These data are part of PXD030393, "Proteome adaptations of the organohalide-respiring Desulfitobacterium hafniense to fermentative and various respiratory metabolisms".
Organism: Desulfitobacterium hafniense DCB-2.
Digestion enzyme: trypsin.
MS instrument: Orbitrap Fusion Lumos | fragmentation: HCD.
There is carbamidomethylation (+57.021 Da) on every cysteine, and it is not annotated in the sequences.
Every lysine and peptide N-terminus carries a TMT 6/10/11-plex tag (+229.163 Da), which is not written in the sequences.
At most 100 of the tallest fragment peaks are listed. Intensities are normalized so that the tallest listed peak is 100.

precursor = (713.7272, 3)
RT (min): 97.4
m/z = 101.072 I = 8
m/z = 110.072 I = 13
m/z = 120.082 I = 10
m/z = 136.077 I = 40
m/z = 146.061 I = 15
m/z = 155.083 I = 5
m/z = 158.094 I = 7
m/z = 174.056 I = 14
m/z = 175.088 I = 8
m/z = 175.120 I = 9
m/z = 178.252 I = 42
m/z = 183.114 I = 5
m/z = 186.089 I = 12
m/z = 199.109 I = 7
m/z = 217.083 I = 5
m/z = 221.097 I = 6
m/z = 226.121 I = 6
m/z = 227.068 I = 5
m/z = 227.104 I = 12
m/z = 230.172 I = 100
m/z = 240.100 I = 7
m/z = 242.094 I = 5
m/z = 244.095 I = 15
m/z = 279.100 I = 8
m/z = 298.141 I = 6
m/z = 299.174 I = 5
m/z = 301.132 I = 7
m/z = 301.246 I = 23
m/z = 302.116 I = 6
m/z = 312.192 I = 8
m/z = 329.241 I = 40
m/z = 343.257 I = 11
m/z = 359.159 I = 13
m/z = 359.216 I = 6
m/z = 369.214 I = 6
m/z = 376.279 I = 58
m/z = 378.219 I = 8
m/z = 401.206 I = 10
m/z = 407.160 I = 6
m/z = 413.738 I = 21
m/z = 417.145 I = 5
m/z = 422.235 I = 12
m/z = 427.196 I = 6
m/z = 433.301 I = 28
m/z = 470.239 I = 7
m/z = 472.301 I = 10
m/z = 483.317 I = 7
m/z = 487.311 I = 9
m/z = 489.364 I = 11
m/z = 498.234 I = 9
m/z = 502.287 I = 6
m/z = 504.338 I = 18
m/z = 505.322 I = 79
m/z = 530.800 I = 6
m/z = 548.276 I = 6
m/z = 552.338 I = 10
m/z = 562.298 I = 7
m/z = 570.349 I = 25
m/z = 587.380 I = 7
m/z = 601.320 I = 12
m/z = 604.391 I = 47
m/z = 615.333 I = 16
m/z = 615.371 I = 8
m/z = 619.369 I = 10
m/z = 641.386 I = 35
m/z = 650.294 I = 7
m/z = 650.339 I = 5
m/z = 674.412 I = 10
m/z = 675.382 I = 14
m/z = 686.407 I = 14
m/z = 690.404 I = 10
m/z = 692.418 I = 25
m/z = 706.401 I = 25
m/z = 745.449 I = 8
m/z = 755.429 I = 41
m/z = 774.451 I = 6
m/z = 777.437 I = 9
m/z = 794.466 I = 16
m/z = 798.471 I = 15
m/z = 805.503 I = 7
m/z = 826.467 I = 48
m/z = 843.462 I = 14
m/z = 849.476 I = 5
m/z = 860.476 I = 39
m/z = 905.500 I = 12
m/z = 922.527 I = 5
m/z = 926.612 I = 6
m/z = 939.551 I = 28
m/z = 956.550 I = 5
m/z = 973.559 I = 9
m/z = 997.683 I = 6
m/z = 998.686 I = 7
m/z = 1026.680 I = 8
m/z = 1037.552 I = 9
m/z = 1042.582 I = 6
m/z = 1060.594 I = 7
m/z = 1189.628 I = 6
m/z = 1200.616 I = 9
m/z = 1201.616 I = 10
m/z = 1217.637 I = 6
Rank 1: VPGSANALYDQW(kyn)VEK (good, 90%)
PTMs: oxidation to kynurenine on W12; Calculated monoisotopic mass: 2138.1414 Da; Backbone bonds with an ion: 13 of 14; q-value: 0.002; From protein: CoA-substrate-specific enzyme activase (Dhaf_2933, B8FYN3); Position in protein: 1166-1180; Species: Desulfitobacterium hafniense; Stretches of unproven order: P2-G3
Assignments: 376.279 y1, 505.322 y2, 604.391 y3, 794.466 y4, 922.527 y5, 1037.552 y6, 1200.616 y7, 329.241 b1, 483.317 b3, 570.349 b4, 641.386 b5, 755.429 b6, 826.467 b7, 939.551 b8, 1217.637 b10, 487.311 y2-18, 777.437 y4-17, 905.500 y5-17, 552.338 b4-18, 301.246 a1, 798.471 a7, 299.174 internal NAL, 407.160 internal YDQ, 427.196 internal PGSAN, 498.234 internal PGSANA, 101.072 immonium Q, 136.077 immonium Y, 230.172 intact tag, 1201.616 y7 M+1